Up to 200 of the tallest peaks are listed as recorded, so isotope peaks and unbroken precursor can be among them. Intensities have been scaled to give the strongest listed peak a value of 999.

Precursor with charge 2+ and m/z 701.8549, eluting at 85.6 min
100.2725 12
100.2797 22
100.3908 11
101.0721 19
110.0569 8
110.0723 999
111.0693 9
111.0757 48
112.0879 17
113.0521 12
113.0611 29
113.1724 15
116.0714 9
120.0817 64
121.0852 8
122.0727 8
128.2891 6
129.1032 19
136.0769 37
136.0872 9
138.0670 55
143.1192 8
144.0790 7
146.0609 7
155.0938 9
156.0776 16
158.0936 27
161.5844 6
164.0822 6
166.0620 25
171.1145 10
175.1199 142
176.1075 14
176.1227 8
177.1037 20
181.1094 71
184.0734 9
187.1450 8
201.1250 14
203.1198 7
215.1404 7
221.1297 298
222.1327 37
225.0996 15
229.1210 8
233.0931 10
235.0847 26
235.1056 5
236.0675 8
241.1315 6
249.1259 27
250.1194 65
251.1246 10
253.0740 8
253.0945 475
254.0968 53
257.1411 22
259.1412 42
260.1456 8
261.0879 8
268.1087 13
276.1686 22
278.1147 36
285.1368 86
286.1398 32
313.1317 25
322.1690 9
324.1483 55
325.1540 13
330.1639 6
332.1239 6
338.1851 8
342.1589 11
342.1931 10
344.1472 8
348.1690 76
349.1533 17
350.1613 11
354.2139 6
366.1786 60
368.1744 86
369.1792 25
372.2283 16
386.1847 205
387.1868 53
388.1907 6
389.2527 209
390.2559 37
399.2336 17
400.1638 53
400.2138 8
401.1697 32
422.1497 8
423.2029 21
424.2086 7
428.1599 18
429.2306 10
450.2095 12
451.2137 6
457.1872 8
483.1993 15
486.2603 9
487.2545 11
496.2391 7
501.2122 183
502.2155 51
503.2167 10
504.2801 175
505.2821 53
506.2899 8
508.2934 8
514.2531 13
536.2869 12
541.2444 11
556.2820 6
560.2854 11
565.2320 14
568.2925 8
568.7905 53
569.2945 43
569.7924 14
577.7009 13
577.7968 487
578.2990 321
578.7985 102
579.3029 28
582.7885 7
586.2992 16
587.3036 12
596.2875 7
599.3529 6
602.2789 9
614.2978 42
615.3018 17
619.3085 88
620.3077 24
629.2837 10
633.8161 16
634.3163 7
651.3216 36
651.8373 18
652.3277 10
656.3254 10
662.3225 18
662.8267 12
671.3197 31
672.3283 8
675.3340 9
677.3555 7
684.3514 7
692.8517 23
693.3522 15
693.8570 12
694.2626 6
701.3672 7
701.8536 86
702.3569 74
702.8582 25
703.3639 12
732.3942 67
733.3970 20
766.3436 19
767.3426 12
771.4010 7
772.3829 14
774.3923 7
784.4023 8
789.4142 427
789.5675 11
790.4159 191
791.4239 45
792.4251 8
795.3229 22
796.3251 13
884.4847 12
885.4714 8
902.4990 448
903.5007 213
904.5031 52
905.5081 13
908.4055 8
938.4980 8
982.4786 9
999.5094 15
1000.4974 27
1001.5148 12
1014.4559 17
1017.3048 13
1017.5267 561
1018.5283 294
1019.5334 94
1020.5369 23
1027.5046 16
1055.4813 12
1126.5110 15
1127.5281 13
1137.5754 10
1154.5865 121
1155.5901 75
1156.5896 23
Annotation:
mz,ion
175.1199,y1+
276.1686,y2+
389.2527,y3+
504.2801,y4+
619.3085,y5+
732.3942,y6+
789.4142,y7+
902.4990,y8+
1017.5267,y9+
1154.5865,y10+
577.7968,y10++
249.1259,b2+
386.1847,b3+
501.2122,b4+
614.2978,b5+
671.3197,b6+
784.4023,b7+
1014.4559,b9+
158.0936,y1-NH3+
259.1412,y2-NH3+
372.2283,y3-NH3+
487.2545,y4-NH3+
602.2789,y5-NH3+
771.4010,y7-H2O+
772.3829,y7-NH3+
884.4847,y8-H2O+
885.4714,y8-NH3+
999.5094,y9-H2O+
1000.4974,y9-NH3+
568.7905,y10-H2O++
368.1744,b3-H2O+
483.1993,b4-H2O+
596.2875,b5-H2O+
221.1297,a2+
586.2992,a5+
692.8517,prec-H2O++
701.8536,prec++
143.1192,internal LG-CO
171.1145,internal LG
187.1450,internal LT-CO
201.1250,internal DL-CO
215.1404,internal LT
225.0996,internal HD-CO
229.1210,internal DL
253.0945,internal HD
257.1411,internal FH-CO
285.1368,internal FH
286.1398,internal DLG
344.1472,internal IDD
366.1786,internal HDL
400.1638,internal FHD
401.1697,internal GIDD
423.2029,internal HDLG
110.0723,immonium H
112.0879,immonium R-NH3
120.0817,immonium F
111.0757,immonium H M+1
121.0852,immonium F M+1
176.1227,y1+ M+1
222.1327,a2+ M+1
254.0968,internal HD M+1
260.1456,y2-NH3+ M+1
369.1792,b3-H2O+ M+1
387.1868,b3+ M+1
388.1907,b3+ M+2
390.2559,y3+ M+1
424.2086,internal HDLG M+1
502.2155,b4+ M+1
503.2167,b4+ M+2
505.2821,y4+ M+1
506.2899,y4+ M+2
569.2945,y10-H2O++ M+1
569.7924,y10-H2O++ M+2
578.2990,y10++ M+1
578.7985,y10++ M+2
579.3029,y10++ M+3
587.3036,a5+ M+1
615.3018,b5+ M+1
620.3077,y5+ M+1
672.3283,b6+ M+1
693.3522,prec-H2O++ M+1
693.8570,prec-H2O++ M+2
702.3569,prec++ M+1
702.8582,prec++ M+2
703.3639,prec++ M+3
733.3970,y6+ M+1
790.4159,y7+ M+1
791.4239,y7+ M+2
792.4251,y7+ M+3
903.5007,y8+ M+1
904.5031,y8+ M+2
905.5081,y8+ M+3
1018.5283,y9+ M+1
1019.5334,y9+ M+2
1020.5369,y9+ M+3
1155.5901,y10+ M+1
1156.5896,y10+ M+2
Match: TFHDLGIDDLTR (0.99)
Mods: none; Calculated monoisotopic mass: 1401.6888 Da; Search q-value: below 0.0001; Observed mass: 1401.695 Da

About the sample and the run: The sample material stems from Candida albicans. Recorded for this sample: material: isolated mitochondria; extract: FASP trypsin digest. Enzyme: trypsin. Acquisition details: instrument LTQ Orbitrap Elite, fragmentation HCD.